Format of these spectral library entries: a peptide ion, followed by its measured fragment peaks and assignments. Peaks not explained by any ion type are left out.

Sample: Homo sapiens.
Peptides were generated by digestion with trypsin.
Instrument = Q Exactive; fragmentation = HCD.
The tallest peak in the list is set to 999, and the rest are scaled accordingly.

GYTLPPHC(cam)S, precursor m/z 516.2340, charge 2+
<pre>
• 74.060 <79> <immonium T>
• 86.097 <682> <immonium L/I>
• 110.071 <237> <immonium H>
• 136.075 <999> <immonium Y>
• 187.143 <131> <int(TL-CO)>
• 193.097 <365> <a2>
• 215.138 <274> <int(TL)>
• 221.091 <176> <b2>
• 235.119 <131> <int(PH)>
• 266.080 <62> <y2>
• 298.097 <59> <int(HC(cam))>
• 304.128 <192> <b3-H2O>
• 322.140 <136> <b3>
• 403.138 <127> <y3>
• 500.191 <114> <y4>
• 597.243 <475> <y5>
</pre>
Confidence: very strong, 99%

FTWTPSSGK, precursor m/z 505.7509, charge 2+
<pre>
• 70.065 <181> <immonium P>
• 84.081 <298> <immonium K-NH3>
• 120.081 <999> <immonium F>
• 129.102 <231> <y1-H2O>
• 130.086 <210> <y1-NH3>
• 147.112 <176> <y1>
• 159.091 <530> <immonium W>
• 185.092 <97> <int(PS)>
• 204.134 <116> <y2>
• 221.128 <451> <a2>
• 249.123 <119> <b2>
• 260.139 <103> <int(TW-CO)>
• 288.133 <105> <int(TW)>
• 291.165 <174> <y3>
• 378.198 <83> <y4>
• 457.240 <84> <y5-H2O>
• 475.251 <831> <y5>
• 576.297 <286> <y6>
• 762.376 <163> <y7>
• 863.423 <62> <y8>
</pre>
Confidence: very strong, 99%